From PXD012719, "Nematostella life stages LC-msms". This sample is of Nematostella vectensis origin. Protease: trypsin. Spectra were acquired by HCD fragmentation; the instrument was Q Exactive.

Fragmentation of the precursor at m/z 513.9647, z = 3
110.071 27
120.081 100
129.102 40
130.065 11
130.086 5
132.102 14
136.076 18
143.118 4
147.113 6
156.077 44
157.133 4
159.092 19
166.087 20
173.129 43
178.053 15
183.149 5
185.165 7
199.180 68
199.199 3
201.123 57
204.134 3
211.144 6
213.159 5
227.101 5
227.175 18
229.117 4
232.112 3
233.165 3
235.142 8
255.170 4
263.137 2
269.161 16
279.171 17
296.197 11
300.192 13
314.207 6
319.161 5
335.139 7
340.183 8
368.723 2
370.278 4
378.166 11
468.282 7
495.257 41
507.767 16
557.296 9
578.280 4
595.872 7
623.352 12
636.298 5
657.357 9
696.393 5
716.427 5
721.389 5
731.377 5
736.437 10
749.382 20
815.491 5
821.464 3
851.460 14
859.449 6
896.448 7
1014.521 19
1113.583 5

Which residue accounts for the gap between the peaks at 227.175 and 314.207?
Taking the difference yields 87.032, in agreement with serine (S), residue mass 87.032.

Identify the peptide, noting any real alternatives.
LLSLVYDIKPELH
Chance of being right: 0.99

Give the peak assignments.
110.07 immonium H
136.08 immonium Y
156.08 y(1)
199.18 a(2)
227.18 b(2)
269.16 y(2)
296.20 b(3)-H2O
300.19 int(SLV)
314.21 b(3)
368.72 y(6)++
378.17 int(VYD)
468.28 int(IKPE)
495.26 y(4)
507.77 y(8)++
557.30 y(9)++
623.35 y(5)
657.36 y(11)++
736.44 y(6)
851.46 y(7)
1014.52 y(8)
1113.58 y(9)

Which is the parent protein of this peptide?
V-type proton ATPase subunit G (NEMVEDRAFT_v1g191954, A7SP62), residues 99 to 111.

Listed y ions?
y1, y2, y4, y5, y6, y7, y8, y9 and y11.

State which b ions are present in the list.
b2 and b3.